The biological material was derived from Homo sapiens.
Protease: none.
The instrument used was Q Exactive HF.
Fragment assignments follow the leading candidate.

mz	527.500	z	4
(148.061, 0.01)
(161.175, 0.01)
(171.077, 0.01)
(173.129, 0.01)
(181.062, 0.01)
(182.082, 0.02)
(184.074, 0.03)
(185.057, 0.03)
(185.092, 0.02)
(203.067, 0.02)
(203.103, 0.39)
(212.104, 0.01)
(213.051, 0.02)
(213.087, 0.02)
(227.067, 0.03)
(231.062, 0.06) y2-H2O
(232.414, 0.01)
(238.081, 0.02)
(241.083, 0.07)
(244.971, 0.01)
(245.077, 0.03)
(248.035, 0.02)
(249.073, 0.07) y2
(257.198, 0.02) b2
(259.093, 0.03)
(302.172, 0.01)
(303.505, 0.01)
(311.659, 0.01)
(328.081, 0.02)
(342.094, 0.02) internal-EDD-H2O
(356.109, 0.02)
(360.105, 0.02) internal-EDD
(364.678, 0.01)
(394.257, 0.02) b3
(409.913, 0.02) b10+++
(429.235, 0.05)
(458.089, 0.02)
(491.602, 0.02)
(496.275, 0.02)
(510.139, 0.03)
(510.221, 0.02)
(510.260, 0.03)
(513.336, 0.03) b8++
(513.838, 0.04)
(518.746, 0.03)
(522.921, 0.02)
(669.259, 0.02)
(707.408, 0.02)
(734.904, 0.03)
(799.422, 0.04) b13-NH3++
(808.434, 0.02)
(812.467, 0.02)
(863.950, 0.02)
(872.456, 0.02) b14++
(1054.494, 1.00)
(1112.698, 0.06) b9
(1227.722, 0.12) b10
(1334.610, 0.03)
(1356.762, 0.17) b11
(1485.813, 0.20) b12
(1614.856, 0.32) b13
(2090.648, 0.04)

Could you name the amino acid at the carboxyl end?
Aspartate, D.

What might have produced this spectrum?
* KKHKKYVISDEEEEDDD (near certain, 99%)

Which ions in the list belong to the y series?
y2.